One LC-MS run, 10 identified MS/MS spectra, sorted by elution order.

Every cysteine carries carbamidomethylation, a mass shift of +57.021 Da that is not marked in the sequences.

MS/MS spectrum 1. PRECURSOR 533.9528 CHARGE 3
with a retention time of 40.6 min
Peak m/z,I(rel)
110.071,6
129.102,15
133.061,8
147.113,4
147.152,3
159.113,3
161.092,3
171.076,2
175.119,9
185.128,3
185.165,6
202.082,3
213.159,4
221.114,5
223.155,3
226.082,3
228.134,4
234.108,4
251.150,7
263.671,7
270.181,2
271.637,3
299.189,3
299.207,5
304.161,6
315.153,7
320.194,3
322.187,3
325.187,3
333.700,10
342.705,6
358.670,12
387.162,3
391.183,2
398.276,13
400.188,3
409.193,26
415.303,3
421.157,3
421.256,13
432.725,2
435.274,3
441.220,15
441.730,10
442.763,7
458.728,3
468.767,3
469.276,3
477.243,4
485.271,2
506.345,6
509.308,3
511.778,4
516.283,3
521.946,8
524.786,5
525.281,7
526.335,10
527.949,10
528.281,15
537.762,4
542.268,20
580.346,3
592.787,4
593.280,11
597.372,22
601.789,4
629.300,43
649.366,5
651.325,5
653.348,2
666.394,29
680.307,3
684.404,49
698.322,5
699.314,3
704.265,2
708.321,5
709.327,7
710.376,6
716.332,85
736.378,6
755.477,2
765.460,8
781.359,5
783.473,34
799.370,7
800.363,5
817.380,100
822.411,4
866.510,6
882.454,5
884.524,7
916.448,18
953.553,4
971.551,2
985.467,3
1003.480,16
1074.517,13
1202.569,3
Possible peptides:
1. KGIVQASVTSSTHER (99%)
Modifications: none
Chemical formula: C66H114N22O24
Calculated monoisotopic mass: 1598.8376 Da
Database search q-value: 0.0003
Marked peaks: 110.07: immonium H | 175.12: y(1)+ | 185.17: int IV-CO | 213.16: int IV | 221.11: y(3)++ | 228.13: int VQ | 263.67: b(5)++ | 270.18: int GIV | 271.64: y(4)++ | 299.19: b(6)++ | 299.21: b(3)+ | 304.16: y(2)+ | 315.15: y(5)++ | 333.70: b(7)-H2O++ | 342.71: b(7)++ | 358.67: y(6)++ | 398.28: b(4)+ | 400.19: y(7)-H2O++ | 409.19: y(7)++ | 441.22: y(3)+ | 442.76: b(9)++ | 458.73: y(8)++ | 509.31: b(5)-NH3+ | 526.34: b(5)+ | 527.95: p-H2O+++ | 528.28: p-NH3+++ | 537.76: y(10)++ | 542.27: y(4)+ | 580.35: b(6)-NH3+ | 592.79: y(11)-H2O++ | 593.28: y(11)-NH3++ | 597.37: b(6)+ | 601.79: y(11)++ | 629.30: y(5)+ | 651.33: y(12)++ | 666.39: b(7)-H2O+ | 684.40: b(7)+ | 698.32: y(6)-H2O+ | 716.33: y(6)+ | 736.38: y(14)++ | 755.48: a(8)+ | 765.46: b(8)-H2O+ | 783.47: b(8)+ | 799.37: y(7)-H2O+ | 817.38: y(7)+ | 866.51: b(9)-H2O+ | 884.52: b(9)+ | 916.45: y(8)+ | 971.55: b(10)+ | 985.47: y(9)-H2O+ | 1003.48: y(9)+ | 1074.52: y(10)+ | 1202.57: y(11)+

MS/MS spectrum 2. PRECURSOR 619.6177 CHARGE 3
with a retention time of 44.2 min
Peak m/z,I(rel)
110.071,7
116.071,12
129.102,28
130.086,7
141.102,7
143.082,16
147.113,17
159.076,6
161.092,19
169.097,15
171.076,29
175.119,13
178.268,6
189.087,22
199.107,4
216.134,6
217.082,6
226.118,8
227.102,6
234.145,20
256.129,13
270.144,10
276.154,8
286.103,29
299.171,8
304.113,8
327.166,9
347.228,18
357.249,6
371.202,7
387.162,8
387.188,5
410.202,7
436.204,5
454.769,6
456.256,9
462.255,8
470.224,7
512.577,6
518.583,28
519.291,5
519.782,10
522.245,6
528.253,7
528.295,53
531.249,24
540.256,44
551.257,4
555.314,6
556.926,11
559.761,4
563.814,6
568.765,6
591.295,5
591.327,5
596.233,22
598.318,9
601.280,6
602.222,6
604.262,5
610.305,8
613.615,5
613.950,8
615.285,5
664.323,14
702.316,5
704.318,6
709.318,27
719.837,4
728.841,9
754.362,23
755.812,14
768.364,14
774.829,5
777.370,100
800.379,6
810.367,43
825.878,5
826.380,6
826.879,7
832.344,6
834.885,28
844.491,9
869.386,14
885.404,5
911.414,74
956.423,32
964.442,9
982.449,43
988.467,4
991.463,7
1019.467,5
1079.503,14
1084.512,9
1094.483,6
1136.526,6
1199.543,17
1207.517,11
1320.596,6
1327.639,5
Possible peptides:
1. STDPEKDKSDYEDLSK (99%)
Modifications: none
Chemical formula: C77H121N19O34
Calculated monoisotopic mass: 1855.8323 Da
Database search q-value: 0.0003
Marked peaks: 129.10: y(1)-H2O+ | 130.09: y(1)-NH3+ | 147.11: y(1)+ | 161.09: a(2)+ | 171.08: b(2)-H2O+ | 189.09: b(2)+ | 216.13: y(2)-H2O+ | 234.15: y(2)+ | 286.10: b(3)-H2O+ | 304.11: b(3)+ | 347.23: y(3)+ | 462.26: y(4)+ | 470.22: int DPEK | 518.58: y(13)+++ | 556.93: y(14)+++ | 591.30: y(5)+ | 598.32: int PEKDK | 613.62: p-H2O+++ | 613.95: p-H2O+++ M+1 | 664.32: y(11)++ | 719.84: y(12)-H2O++ | 728.84: y(12)++ | 754.36: y(6)+ | 755.81: b(13)++ | 768.36: y(13)-H2O++ | 777.37: y(13)++ | 825.88: y(14)-H2O++ | 826.38: y(14)-H2O++ M+1 | 826.88: y(14)-H2O++ M+2 | 834.89: y(14)++ | 869.39: y(7)+ | 885.40: y(15)++ | 956.42: y(8)+ | 988.47: b(9)+ | 1084.51: y(9)+ | 1199.54: y(10)+ | 1327.64: y(11)+

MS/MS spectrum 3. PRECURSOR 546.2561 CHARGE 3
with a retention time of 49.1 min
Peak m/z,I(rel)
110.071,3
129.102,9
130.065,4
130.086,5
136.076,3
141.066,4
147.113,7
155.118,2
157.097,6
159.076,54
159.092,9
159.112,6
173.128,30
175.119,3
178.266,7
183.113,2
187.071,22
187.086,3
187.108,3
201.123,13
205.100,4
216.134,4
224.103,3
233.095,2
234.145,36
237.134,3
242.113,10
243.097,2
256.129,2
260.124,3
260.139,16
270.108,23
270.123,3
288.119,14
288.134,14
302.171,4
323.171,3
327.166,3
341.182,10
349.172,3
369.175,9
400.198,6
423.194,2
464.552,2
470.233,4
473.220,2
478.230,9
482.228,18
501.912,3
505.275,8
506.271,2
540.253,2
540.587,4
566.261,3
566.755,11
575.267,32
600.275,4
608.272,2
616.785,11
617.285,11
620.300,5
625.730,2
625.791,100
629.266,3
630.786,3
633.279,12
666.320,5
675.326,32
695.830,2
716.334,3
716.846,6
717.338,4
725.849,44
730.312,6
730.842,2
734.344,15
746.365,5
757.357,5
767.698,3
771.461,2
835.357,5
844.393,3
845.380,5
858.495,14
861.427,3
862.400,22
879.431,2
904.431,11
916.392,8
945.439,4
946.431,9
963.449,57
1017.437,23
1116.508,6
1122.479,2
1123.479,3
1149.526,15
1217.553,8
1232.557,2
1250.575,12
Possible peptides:
1. DATVTWTQNDRDSK (99%)
Modifications: none
Chemical formula: C67H105N21O27
Calculated monoisotopic mass: 1635.7489 Da
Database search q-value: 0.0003
Marked peaks: 129.10: y(1)-H2O+ | 130.09: y(1)-NH3+ | 147.11: y(1)+ | 159.08: a(2)+ | 159.09: immonium W | 173.13: int TV-CO | 183.11: int TV-H2O | 187.07: b(2)+ | 201.12: int TV | 216.13: y(2)-H2O+ | 234.15: y(2)+ | 260.12: a(3)+ | 260.14: int TW-CO | 270.11: b(3)-H2O+ | 270.12: int TW-H2O | 288.12: b(3)+ | 288.13: int TW | 302.17: int TVT | 349.17: y(3)+ | 369.18: b(4)-H2O+ | 423.19: y(7)-NH3++ | 473.22: y(8)-H2O++ | 482.23: y(8)++ | 505.28: y(4)+ | 540.25: p-H2O+++ | 540.59: p-H2O+++ M+1 | 566.26: y(9)-H2O++ | 566.76: y(9)-NH3++ | 575.27: y(9)++ | 616.79: y(10)-H2O++ | 617.29: y(10)-H2O++ M+1 | 620.30: y(5)+ | 625.79: y(10)++ | 666.32: y(11)-H2O++ | 675.33: y(11)++ | 716.33: y(6)-H2O+ | 716.85: y(12)-H2O++ | 717.34: y(12)-NH3++ | 725.85: y(12)++ | 734.34: y(6)+ | 757.36: b(7)-H2O+ | 844.39: y(7)-H2O+ | 845.38: y(7)-NH3+ | 862.40: y(7)+ | 945.44: y(8)-H2O+ | 946.43: y(8)-NH3+ | 963.45: y(8)+ | 1149.53: y(9)+ | 1232.56: y(10)-H2O+ | 1250.58: y(10)+

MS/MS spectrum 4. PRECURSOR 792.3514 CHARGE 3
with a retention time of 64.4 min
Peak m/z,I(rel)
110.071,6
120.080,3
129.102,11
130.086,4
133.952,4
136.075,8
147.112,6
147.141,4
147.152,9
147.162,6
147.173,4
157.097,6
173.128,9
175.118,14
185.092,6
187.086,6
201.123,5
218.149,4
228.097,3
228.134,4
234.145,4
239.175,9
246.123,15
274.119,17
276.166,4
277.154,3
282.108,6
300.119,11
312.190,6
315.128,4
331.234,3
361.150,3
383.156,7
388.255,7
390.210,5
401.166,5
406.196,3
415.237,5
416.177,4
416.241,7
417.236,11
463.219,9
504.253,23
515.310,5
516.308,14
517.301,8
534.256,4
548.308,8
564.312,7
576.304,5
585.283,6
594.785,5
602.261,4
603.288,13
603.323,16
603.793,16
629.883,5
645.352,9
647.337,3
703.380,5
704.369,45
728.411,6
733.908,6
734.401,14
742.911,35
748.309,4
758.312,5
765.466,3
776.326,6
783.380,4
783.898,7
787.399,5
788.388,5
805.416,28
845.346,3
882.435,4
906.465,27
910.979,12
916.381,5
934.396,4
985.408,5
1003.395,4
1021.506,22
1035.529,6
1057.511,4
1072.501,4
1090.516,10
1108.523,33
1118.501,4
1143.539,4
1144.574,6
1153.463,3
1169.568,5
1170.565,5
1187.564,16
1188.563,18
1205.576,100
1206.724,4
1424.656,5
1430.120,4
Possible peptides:
1. SWSGTTSSSASMPSDTTTVNNTR (99%)
Modifications: none
Chemical formula: C94H151N29O41S
Calculated monoisotopic mass: 2374.0343 Da
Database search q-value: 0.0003
Marked peaks: 157.10: int PS-CO | 173.13: int TV-CO | 175.12: y(1)+ | 185.09: int PS | 201.12: int TV | 246.12: a(2)+ | 274.12: b(2)+ | 276.17: y(2)+ | 282.11: int PSD-H2O | 300.12: int PSD | 361.15: b(3)+ | 390.21: y(3)+ | 401.17: int PSDT | 504.25: y(4)+ | 602.26: b(6)-H2O+ | 603.29: y(11)++ | 603.32: y(5)+ | 603.79: y(11)++ M+1 | 704.37: y(6)+ | 776.33: b(8)-H2O+ | 787.40: y(7)-H2O+ | 788.39: y(7)-NH3+ | 805.42: y(7)+ | 906.47: y(8)+ | 934.40: b(10)-H2O+ | 1090.52: y(10)-H2O+ | 1108.52: y(10)+ | 1187.56: y(11)-H2O+ | 1188.56: y(11)-H2O+ M+1 | 1205.58: y(11)+

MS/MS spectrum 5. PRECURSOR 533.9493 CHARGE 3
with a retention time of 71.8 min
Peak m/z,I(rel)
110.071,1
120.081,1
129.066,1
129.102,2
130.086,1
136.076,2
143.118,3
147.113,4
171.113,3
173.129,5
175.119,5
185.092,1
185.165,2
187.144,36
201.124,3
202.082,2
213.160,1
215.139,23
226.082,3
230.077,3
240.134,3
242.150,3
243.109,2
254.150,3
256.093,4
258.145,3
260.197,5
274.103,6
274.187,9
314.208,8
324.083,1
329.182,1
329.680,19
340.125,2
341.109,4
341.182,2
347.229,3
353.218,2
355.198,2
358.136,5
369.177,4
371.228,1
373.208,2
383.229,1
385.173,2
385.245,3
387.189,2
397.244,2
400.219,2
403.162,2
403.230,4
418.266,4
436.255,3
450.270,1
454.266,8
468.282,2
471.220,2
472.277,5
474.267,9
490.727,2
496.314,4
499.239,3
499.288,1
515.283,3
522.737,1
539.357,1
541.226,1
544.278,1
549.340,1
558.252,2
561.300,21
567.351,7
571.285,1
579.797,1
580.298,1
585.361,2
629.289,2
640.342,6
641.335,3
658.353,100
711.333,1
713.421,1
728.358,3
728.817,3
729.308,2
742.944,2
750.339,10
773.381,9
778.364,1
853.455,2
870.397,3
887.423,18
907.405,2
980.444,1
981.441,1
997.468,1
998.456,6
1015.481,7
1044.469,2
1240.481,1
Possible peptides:
1. TLVASIQNDPSAEVR (99%)
Modifications: none
Chemical formula: C67H114N20O25
Calculated monoisotopic mass: 1598.8264 Da
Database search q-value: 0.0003
Marked peaks: 143.12: int VA-CO | 171.11: int VA | 173.13: int SI-CO | 175.12: y(1)+ | 185.09: int PS | 185.17: int LV-CO | 187.14: a(2)+ | 201.12: int SI | 202.08: int ND-CO | 213.16: int LV | 215.14: b(2)+ | 230.08: int ND | 240.13: int VAS-H2O | 242.15: int IQ | 243.11: int QN | 258.15: int VAS | 274.19: y(2)+ | 314.21: b(3)+ | 329.18: int SIQ | 329.68: y(6)++ | 358.14: int QND | 371.23: int LVAS | 385.17: int PSAE | 385.25: b(4)+ | 387.19: y(7)++ | 400.22: int ASIQ | 403.23: y(3)+ | 454.27: b(5)-H2O+ | 471.22: int IQND | 472.28: b(5)+ | 474.27: y(4)+ | 499.24: y(9)-H2O++ | 544.28: y(5)-NH3+ | 561.30: y(5)+ | 567.35: b(6)-H2O+ | 585.36: b(6)+ | 640.34: y(6)-H2O+ | 658.35: y(6)+ | 713.42: b(7)+ | 773.38: y(7)+ | 870.40: y(8)-NH3+ | 887.42: y(8)+ | 997.47: y(9)-H2O+ | 998.46: y(9)-NH3+ | 1015.48: y(9)+

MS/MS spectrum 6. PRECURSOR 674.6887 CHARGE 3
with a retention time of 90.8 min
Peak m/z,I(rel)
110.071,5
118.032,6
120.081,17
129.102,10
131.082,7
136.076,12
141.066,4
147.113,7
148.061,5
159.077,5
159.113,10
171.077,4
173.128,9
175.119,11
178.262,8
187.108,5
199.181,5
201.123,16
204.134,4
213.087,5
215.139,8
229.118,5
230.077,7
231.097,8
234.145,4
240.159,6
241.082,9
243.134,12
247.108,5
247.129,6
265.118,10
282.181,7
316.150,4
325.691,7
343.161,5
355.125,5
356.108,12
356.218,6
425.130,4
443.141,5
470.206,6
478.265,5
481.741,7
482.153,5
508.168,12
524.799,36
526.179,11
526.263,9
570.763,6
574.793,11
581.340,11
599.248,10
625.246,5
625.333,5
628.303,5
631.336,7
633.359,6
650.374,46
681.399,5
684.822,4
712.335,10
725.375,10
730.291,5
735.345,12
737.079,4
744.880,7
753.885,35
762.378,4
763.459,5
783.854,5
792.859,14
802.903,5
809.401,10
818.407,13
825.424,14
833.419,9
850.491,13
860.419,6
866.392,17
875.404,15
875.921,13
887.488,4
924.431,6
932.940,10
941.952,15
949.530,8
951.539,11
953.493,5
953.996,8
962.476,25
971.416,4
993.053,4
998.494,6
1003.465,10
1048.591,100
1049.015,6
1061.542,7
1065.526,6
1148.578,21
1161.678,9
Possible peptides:
1. EEDSTVSILPTSLPQIHR (90%)
Modifications: none
Chemical formula: C87H144N24O31
Calculated monoisotopic mass: 2021.0429 Da
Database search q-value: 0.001
Marked peaks: 110.07: immonium H | 175.12: y(1)+ | 231.10: a(2)+ | 241.08: b(2)-H2O+ | 325.69: y(5)++ | 356.11: b(3)-H2O+ | 443.14: b(4)-H2O+ | 524.80: y(9)++ | 581.34: y(10)++ | 650.37: y(5)+ | 681.40: y(12)++ | 730.29: b(7)-H2O+ | 763.46: y(6)+ | 850.49: y(7)+ | 951.54: y(8)+ | 1048.59: y(9)+ | 1161.68: y(10)+

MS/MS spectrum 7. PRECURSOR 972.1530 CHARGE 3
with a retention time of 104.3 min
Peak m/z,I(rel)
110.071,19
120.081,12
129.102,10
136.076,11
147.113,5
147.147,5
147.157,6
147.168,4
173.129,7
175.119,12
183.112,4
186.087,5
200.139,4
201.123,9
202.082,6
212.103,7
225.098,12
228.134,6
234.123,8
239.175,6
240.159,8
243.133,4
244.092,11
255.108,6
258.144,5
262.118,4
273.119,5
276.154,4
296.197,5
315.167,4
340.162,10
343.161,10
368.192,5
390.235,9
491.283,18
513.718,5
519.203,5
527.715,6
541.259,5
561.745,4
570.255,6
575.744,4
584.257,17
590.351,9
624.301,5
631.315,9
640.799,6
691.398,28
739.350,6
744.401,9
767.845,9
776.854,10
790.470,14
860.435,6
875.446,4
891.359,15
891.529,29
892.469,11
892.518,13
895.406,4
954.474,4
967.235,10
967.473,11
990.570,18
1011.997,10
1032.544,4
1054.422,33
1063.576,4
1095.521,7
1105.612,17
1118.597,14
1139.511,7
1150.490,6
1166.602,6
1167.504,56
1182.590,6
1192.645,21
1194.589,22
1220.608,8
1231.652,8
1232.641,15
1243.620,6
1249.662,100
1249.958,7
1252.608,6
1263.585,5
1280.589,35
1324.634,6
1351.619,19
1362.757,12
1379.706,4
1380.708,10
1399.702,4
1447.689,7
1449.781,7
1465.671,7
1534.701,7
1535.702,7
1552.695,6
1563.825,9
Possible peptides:
1. NFDDRQDYLLANSIGSDVTVTVTSGVK (99%)
Modifications: none
Chemical formula: C125H200N34O46
Calculated monoisotopic mass: 2913.4356 Da
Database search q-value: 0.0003
Marked peaks: 120.08: immonium F | 129.10: y(1)-H2O+ | 136.08: immonium Y | 147.11: y(1)+ | 173.13: int SI-CO | 183.11: int SI-H2O | 186.09: int AN | 201.12: int SI | 202.08: int NS | 234.12: a(2)+ | 244.09: int QD | 255.11: int ANS-H2O | 258.14: int SIG | 262.12: b(2)+ | 273.12: int ANS | 315.17: int NSI | 390.24: y(4)+ | 491.28: y(5)+ | 519.20: b(8)-NH3++ | 527.72: b(8)++ | 575.74: b(9)-NH3++ | 584.26: b(9)++ | 590.35: y(6)+ | 640.80: b(10)++ | 691.40: y(7)+ | 767.85: b(13)-H2O++ | 776.85: b(13)++ | 790.47: y(8)+ | 891.36: b(7)+ | 1054.42: b(8)+ | 1105.61: y(11)+ | 1139.51: a(9)+ | 1150.49: b(9)-NH3+ | 1167.50: b(9)+ | 1192.65: y(12)+ | 1231.65: y(13)-H2O+ | 1232.64: y(13)-NH3+ | 1249.66: y(13)+ | 1280.59: b(10)+ | 1351.62: b(11)+ | 1362.76: y(14)+ | 1449.78: y(15)+ | 1465.67: b(12)+ | 1534.70: b(13)-H2O+ | 1535.70: b(13)-H2O+ M+1 | 1552.70: b(13)+ | 1563.83: y(16)+

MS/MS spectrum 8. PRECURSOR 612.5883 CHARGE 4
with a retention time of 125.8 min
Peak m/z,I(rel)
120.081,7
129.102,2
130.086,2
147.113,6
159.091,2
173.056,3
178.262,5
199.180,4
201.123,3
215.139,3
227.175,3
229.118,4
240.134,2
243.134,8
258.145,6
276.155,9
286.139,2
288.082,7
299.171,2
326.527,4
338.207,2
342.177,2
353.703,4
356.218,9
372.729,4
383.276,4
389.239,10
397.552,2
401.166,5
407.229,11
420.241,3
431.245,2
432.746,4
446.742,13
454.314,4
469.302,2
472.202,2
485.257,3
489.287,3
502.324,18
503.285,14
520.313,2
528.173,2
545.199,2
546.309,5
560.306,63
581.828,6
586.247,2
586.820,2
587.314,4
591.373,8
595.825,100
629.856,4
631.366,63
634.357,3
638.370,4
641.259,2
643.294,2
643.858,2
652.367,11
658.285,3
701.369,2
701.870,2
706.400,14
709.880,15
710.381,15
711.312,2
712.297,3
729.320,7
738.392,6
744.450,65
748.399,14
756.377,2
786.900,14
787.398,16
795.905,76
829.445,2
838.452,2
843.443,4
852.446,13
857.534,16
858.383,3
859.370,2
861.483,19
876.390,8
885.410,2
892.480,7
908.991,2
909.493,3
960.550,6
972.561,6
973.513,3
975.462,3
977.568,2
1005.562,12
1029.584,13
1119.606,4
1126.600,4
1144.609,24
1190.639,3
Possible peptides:
1. RLIAHDWLNALDGDLIELLEK (99%)
Modifications: none
Chemical formula: C111H179N29O33
Calculated monoisotopic mass: 2446.3220 Da
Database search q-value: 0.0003
Marked peaks: 129.10: y(1)-H2O+ | 130.09: y(1)-NH3+ | 147.11: y(1)+ | 159.09: immonium W | 173.06: int DG | 199.18: int LI-CO | 201.12: int LD-CO | 215.14: int IE-CO | 227.18: int LI | 229.12: int LD | 243.13: int IE | 258.15: y(2)-H2O+ | 276.16: y(2)+ | 286.14: int LDG | 288.08: int DGD | 299.17: int LNA | 338.21: int LIE-H2O | 353.70: b(6)++ | 356.22: int LIE | 372.73: y(6)++ | 383.28: b(3)+ | 389.24: y(3)+ | 397.55: b(10)+++ | 401.17: int LDGD | 446.74: b(7)++ | 454.31: b(4)+ | 469.30: int LIEL | 502.32: y(4)+ | 503.29: b(8)++ | 560.31: b(9)++ | 586.82: b(10)-H2O++ | 587.31: b(10)-NH3++ | 591.37: b(5)+ | 595.83: b(10)++ | 631.37: y(5)+ | 643.86: b(11)-NH3++ | 652.37: b(11)++ | 701.37: b(12)-NH3++ | 701.87: b(12)-NH3++ M+1 | 706.40: b(6)+ | 709.88: b(12)++ | 710.38: b(12)++ M+1 | 738.39: b(13)++ | 744.45: y(6)+ | 786.90: b(14)-H2O++ | 787.40: b(14)-NH3++ | 795.91: b(14)++ | 843.44: b(15)-H2O++ | 852.45: b(15)++ | 857.53: y(7)+ | 892.48: b(7)+ | 908.99: b(16)++ | 909.49: b(16)++ M+1 | 972.56: y(8)+ | 973.51: b(17)++ | 977.57: a(8)+ | 1005.56: b(8)+ | 1029.58: y(9)+ | 1119.61: b(9)+ | 1126.60: y(10)-H2O+ | 1144.61: y(10)+ | 1190.64: b(10)+
Probable co-eluting peptide: QWDDIAFVLNNLPYK, 3+, precursor 612.65. Ions: 407.23: y(3)+ | 520.31: y(4)+ | 545.20: b(4)+ | 634.36: y(5)+ | 658.29: b(5)+ | 729.32: b(6)+ | 748.40: y(6)+ | 861.48: y(7)+ | 876.39: b(7)+ | 960.55: y(8)+ | 975.46: b(8)+

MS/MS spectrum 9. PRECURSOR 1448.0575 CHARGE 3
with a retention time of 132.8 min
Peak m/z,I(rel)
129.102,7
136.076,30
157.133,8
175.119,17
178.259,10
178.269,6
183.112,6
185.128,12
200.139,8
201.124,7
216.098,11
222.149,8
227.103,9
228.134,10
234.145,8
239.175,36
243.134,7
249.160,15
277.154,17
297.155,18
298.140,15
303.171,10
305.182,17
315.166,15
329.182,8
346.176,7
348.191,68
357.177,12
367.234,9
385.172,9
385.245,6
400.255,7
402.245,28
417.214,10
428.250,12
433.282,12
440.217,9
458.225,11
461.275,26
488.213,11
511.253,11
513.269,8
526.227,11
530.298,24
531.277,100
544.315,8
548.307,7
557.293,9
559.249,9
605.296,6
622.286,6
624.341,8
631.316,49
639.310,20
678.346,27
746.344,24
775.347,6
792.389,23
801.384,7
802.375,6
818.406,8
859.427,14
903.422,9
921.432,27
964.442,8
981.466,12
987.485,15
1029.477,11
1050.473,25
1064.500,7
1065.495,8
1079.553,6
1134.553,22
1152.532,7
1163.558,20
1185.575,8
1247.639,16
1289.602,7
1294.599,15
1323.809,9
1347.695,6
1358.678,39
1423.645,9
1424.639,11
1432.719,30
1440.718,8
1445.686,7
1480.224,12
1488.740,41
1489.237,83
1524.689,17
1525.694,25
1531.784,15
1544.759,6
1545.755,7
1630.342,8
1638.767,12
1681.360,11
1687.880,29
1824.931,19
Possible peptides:
1. RVTNLEFNYTKPYPNFEASFVHGVVGQLFQIDNDNIR (90%)
Modifications: none
Chemical formula: C198H293N53O58
Calculated monoisotopic mass: 4341.1607 Da
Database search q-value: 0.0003
Marked peaks: 136.08: immonium Y | 175.12: y(1)+ | 297.16: int VTN-H2O | 315.17: int VTN | 329.18: int TNL | 348.19: b(6)-H2O++ | 357.18: int NLE | 402.25: y(3)+ | 428.25: int VTNL | 458.23: int TNLE | 488.21: int PNFE | 526.23: int FNYT | 559.25: int PNFEA | 631.32: y(5)+ | 746.34: y(6)+ | 859.43: y(7)+ | 987.49: y(8)+ | 1079.55: y(19)++ | 1134.55: y(9)+ | 1247.64: y(10)+ | 1358.68: y(24)++ | 1432.72: y(12)+ | 1480.22: y(26)-NH3++ | 1488.74: y(26)++ | 1489.24: y(26)++ M+1 | 1531.78: y(13)+ | 1687.88: y(15)+ | 1824.93: y(16)+

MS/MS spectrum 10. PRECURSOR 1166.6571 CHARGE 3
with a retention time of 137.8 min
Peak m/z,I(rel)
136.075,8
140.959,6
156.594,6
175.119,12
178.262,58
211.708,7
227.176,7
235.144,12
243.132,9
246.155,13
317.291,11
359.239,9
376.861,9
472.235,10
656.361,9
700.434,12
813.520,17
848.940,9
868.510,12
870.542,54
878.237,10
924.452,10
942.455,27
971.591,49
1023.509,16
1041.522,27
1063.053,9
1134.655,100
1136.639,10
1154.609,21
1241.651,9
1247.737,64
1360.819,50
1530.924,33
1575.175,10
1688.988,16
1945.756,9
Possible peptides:
1. YVSGSYTALVISGVLDAISAGILLYTGLVELLAR (90%)
Modifications: none
Chemical formula: C162H265N37O48
Calculated monoisotopic mass: 3496.9433 Da
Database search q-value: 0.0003
Marked peaks: 136.08: immonium Y | 175.12: y(1)+ | 227.18: int IL | 235.14: a(2)+ | 243.13: int EL | 246.16: y(2)+ | 359.24: y(3)+ | 700.43: y(6)+ | 813.52: y(7)+ | 870.54: y(8)+ | 924.45: b(9)-H2O+ | 942.46: b(9)+ | 971.59: y(9)+ | 1023.51: b(10)-H2O+ | 1041.52: b(10)+ | 1134.66: y(10)+ | 1154.61: b(11)+ | 1241.65: b(12)+ | 1247.74: y(11)+ | 1360.82: y(12)+ | 1530.92: y(14)+ | 1688.99: y(16)+

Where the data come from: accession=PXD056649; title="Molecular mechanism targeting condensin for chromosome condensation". This one is from Saccharomyces cerevisiae. The sample: material: recombinant full-length Sgo1 with condensin holo-complex; treatment: BS3 crosslinking; extract: gel band, GluC then trypsin digest. The proteins had been digested by trypsin. Instrument of acquisition: Orbitrap Fusion Lumos.